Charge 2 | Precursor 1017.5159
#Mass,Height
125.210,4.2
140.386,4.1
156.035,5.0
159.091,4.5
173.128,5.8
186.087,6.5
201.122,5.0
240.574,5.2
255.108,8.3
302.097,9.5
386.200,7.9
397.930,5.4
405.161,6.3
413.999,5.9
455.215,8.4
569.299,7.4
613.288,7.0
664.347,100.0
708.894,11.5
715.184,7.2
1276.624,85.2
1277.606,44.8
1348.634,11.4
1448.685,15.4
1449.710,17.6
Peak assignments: 664.347: y5, 1276.624: y11, 1448.685: y13 +TA, 201.122: b2 +SL, 386.200: b4 +NA, 455.215: b5-H2O, 569.299: b6-NH3, 1449.710: b15-H2O, 173.128: a2, 186.087: internal-NA
Leading candidate: SLNASITAPSGLEEPC[+57.0215]FLK
Confidence in the match: highly likely, 90%
Runners-up: nothing close
Modifications: carbamidomethylation on C16 | Share of listed intensity explained: 65% | Bond coverage: 5 of 18 | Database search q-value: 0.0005 | Precursor neutral mass: 2033.017 Da | Order taken from the database: S1-L2, N3-A4, S5-I6, T7-A8, P9-E14, P15-K19

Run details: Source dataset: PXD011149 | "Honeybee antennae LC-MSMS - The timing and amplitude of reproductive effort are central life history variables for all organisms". The sample under study is from Apis mellifera. Cleaved with trypsin. Instrument for these spectra: Q Exactive.